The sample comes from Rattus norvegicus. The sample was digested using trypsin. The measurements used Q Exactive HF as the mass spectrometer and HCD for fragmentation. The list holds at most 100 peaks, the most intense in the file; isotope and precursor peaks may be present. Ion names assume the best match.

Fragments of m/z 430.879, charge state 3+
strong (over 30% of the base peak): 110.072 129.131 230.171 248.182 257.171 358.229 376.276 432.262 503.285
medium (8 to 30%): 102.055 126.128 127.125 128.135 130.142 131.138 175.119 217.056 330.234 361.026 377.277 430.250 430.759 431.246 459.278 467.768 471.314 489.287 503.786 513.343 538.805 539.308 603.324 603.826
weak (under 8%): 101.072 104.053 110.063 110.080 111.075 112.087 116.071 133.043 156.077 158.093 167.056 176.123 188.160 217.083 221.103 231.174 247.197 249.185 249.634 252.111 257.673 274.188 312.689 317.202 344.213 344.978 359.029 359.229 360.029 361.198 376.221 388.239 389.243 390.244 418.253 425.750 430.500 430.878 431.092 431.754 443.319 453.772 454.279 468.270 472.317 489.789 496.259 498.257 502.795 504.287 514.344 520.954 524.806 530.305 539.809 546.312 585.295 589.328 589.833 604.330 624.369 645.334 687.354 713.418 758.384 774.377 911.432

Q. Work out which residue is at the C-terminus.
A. Arginine, written R.

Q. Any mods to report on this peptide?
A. Yes, it is modified: a TMT 6/10/11-plex tag on the N-terminus and carbamidomethylation on C5.

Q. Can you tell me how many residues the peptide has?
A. 9 amino acid residues.

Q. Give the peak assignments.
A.
- 175.12: y_1
- 361.20: y_2
- 498.26: y_3
- 249.63: y_3^2
- 585.30: y_4
- 388.24: b_2
- 459.28: b_3
- 546.31: b_4
- 158.09: y_1-NH3
- 430.88: precursor^3
- 110.07: immonium H
- 112.09: immonium R-NH3
- 133.04: immonium C(cam)
- 230.17: whole tag
- 126.13: reporter
- 127.13: reporter
- 128.14: reporter
- 129.13: reporter
- 130.14: reporter
- 131.14: reporter
- 111.08: immonium H iso1
- 176.12: y_1 iso1
- 231.17: whole tag iso1

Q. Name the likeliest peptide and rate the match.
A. [TMT6plex]-ASASC[Carbamidomethyl]SHWR, 0.99
Probably mixed in: [TMT6plex]-QLVM[Oxidation]NHMHHEDQQVR [z=5] - y_2 274.19, b_2 471.31, y_4 530.31, y_5 645.33, y_6 774.38, y_7 911.43